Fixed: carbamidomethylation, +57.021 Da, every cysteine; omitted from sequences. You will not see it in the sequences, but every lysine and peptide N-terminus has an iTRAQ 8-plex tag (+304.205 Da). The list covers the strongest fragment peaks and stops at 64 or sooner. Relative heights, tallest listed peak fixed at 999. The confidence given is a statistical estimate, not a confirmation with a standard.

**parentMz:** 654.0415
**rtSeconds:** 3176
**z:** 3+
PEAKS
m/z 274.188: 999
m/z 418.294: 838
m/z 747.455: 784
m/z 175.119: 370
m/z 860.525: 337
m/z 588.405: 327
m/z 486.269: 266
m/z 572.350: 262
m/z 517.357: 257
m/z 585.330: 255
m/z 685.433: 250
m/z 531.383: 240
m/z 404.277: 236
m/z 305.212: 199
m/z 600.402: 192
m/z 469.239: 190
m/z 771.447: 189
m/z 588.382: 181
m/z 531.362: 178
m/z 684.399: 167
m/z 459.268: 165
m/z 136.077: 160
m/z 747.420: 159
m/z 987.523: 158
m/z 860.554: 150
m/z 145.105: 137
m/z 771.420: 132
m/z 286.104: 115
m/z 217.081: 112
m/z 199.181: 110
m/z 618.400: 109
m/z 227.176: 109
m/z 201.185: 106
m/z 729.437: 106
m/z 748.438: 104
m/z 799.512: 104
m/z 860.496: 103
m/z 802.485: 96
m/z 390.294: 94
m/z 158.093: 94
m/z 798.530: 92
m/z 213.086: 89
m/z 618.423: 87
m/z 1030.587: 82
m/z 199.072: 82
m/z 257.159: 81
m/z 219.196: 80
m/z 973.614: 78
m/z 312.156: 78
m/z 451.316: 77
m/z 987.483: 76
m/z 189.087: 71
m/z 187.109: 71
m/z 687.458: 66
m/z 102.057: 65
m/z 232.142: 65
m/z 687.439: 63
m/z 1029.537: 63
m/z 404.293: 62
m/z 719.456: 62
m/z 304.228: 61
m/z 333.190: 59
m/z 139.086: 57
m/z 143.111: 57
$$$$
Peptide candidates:
* LISEILSESVVPDVR (high)
PTMs: only the fixed ones | Chemical formula: C80[13C]7H150N21[15N]O28 | Monoisotopic mass: 1959.1195 Da | Error: -8.6 ppm | Bonds covered: 12 of 14 | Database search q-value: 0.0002 | Protein match: HMG box domain-containing protein (SMARCE1, A0ABI8A7Q6) | Position in protein: 202-216 | Neutral mass: 1959.103 Da | Order not fixed by the main ion series: S7-E8, P12-D13
Peak assignments: [(274.188, "y2"), (418.294, "b1"), (747.455, "b4"), (175.119, "y1"), (860.525, "b5"), (486.269, "y4"), (585.330, "y5"), (531.383, "b2"), (305.212, "cleaved tag"), (600.402, "b3-H2O"), (469.239, "y4-NH3"), (771.447, "y7"), (684.399, "y6"), (987.523, "y9"), (217.081, "internal SE"), (199.181, "internal IL-CO"), (227.176, "internal IL"), (729.437, "b4-H2O"), (158.093, "y1-NH3"), (213.086, "internal PD"), (618.423, "b3"), (199.072, "internal SE-H2O"), (257.159, "y2-NH3"), (973.614, "b6"), (312.156, "internal VPD"), (189.087, "internal SE-CO"), (187.109, "internal SV"), (102.057, "immonium E")]

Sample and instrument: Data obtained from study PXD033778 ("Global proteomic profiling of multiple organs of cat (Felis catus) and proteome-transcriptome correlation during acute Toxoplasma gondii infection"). Sample: Felis catus. Sample conditions: time: 7 days post-infection. The digesting enzyme was trypsin. The mass spectrometer used for acquisition was TripleTOF 5600.